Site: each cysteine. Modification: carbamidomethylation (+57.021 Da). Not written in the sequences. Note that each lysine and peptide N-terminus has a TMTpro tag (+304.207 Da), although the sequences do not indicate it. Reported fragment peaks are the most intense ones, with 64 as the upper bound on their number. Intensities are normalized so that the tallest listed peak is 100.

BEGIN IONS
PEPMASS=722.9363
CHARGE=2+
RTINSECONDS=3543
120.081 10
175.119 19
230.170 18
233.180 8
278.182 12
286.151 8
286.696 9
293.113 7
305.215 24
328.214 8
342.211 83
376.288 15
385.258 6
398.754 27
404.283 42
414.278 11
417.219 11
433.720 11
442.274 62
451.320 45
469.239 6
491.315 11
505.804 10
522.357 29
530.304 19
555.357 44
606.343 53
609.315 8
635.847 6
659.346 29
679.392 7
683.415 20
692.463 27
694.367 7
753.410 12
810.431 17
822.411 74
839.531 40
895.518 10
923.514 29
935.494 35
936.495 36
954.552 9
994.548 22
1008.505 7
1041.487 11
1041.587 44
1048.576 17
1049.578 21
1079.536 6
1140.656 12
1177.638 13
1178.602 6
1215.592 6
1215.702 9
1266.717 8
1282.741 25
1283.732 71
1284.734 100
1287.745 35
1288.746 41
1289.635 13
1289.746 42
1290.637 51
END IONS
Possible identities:
1. VSDFGLAK, probability 0.99
Precursor mass error: -0.1 ppm
Matched intensity: 29%
Cleavages seen: 7 of 7
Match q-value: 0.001
Residues whose order the peaks leave open: none
Peak labels: [(606.343, "b3"), (451.320, "y1"), (1041.587, "y7"), (404.283, "b1"), (839.531, "y5"), (522.357, "y2"), (923.514, "b6"), (692.463, "y4"), (305.215, "intact tag"), (994.548, "b7"), (810.431, "b5"), (376.288, "a1"), (753.410, "b4"), (491.315, "b2"), (120.081, "immonium F"), (895.518, "a6"), (954.552, "y6")]

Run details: Sample from Mus musculus. Sample details: extract: streptavidin-enriched biotinylated proteins; fraction: fraction 8. The digestion used trypsin. Method used for fragmentation: HCD.